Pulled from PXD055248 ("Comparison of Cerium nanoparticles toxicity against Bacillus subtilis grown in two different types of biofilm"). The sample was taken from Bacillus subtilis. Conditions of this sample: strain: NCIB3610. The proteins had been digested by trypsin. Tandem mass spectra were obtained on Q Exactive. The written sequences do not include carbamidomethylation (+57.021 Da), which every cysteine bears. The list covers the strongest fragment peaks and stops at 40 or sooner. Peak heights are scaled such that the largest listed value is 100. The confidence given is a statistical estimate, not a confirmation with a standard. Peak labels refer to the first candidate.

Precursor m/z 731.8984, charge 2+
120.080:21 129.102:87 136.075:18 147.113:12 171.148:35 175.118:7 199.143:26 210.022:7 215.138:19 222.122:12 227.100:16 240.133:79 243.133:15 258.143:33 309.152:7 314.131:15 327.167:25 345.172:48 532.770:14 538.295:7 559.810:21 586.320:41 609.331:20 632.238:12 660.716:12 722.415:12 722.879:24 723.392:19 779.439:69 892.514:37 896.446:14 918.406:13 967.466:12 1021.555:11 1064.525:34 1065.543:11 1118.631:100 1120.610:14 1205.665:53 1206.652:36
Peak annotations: y1 +R = 175.118, y4 +TVY = 538.295, y5 +A = 609.331, y6 +L = 722.415, y7 +G = 779.439, y8 +I = 892.514, y9 +E = 1021.555, y10 +P = 1118.631, y10++ = 559.810, b2 +EK = 258.143, b3 +S = 345.172, b2-H2O = 240.133, b3-H2O = 327.167, precursor-H2O++ = 722.879, precursor-NH3++ = 723.392, int EI-CO = 215.138, int PE = 227.100, int EI = 243.133, int SPE = 314.131, imm(Y) = 136.075
Suggested sequence: EKSPEIGLATVYR
Probability correct: 0.99
Could also be: none
Mods: none
Formula: C65H107N17O21
Calculated mass: 1461.7827 Da
Mass error: -0.3 ppm
Bonds covered: 9 of 12
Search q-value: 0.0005
Protein: Ferric uptake regulation protein (fur, P54574)
Location: 49-61